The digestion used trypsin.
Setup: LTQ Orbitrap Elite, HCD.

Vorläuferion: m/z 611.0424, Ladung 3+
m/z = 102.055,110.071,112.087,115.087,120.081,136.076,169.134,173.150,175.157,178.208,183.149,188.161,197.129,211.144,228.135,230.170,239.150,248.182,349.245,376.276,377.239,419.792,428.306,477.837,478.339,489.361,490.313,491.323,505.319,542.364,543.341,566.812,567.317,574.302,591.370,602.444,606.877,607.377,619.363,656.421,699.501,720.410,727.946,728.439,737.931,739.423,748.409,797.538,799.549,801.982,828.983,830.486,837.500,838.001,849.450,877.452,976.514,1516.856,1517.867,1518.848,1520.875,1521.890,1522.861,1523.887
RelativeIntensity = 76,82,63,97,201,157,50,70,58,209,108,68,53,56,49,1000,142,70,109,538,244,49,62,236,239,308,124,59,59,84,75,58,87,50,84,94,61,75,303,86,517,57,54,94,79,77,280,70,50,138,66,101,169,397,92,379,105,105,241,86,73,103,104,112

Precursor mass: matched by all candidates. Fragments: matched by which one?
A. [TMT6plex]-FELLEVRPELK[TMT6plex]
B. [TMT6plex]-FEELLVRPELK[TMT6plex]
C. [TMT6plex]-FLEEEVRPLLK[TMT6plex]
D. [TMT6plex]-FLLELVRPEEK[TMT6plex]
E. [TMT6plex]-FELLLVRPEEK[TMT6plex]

[TMT6plex]-FLEEEVRPLLK[TMT6plex], option C.

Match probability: 0.99
Labelled peaks: {"376.276": "y1", "489.361": "y2", "602.444": "y3", "699.501": "y4", "428.306": "y5++", "477.837": "y6++", "542.364": "y7++", "606.877": "y8++", "727.946": "y10++", "377.239": "b1", "490.313": "b2", "619.363": "b3", "748.409": "b4", "877.452": "b5", "976.514": "b6", "566.812": "b7++", "419.792": "y5-NH3++", "349.245": "a1", "591.370": "a3", "720.410": "a4", "849.450": "a5", "183.149": "int(PL-CO)", "211.144": "int(PL)", "102.055": "imm E", "112.087": "imm R-NH3", "120.081": "imm F", "230.170": "cleaved tag", "478.339": "y6++ 13C", "607.377": "y8++ 13C"}